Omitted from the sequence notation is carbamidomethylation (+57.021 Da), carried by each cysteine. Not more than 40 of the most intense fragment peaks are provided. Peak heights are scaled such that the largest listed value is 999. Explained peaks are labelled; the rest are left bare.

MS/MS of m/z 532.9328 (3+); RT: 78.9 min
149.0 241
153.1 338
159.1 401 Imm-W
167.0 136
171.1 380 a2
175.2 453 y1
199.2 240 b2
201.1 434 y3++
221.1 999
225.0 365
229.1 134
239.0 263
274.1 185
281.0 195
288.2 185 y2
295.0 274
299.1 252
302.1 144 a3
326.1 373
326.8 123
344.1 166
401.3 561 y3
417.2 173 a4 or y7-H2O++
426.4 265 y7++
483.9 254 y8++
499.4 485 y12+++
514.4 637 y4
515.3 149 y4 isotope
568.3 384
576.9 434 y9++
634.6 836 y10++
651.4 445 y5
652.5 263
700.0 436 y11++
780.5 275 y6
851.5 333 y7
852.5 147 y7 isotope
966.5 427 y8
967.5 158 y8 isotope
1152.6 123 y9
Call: TPMDWDAEHILLR
Posterior probability: 99%
Calculated monoisotopic mass: 1595.7766 Da | Error: -0.0 ppm | Bonds covered: 12 of 12 | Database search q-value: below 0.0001 | Source protein: Trehalase (MSMEG_4535, A0R0W9) | Residues the ladder does not order: none

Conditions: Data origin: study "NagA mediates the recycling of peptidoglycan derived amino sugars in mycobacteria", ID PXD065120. Organism(s): Mycolicibacterium smegmatis. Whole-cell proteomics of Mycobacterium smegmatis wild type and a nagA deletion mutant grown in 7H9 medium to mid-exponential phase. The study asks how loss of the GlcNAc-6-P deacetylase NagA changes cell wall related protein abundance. Experimental condition: material: whole cells; medium: Middlebrook 7H9; time: mid-exponential phase (OD600 0.8); genotype: nagA deletion mutant. Protease: trypsin. The instrument used was Orbitrap Fusion. Fragment tolerance: 0.5 m/z.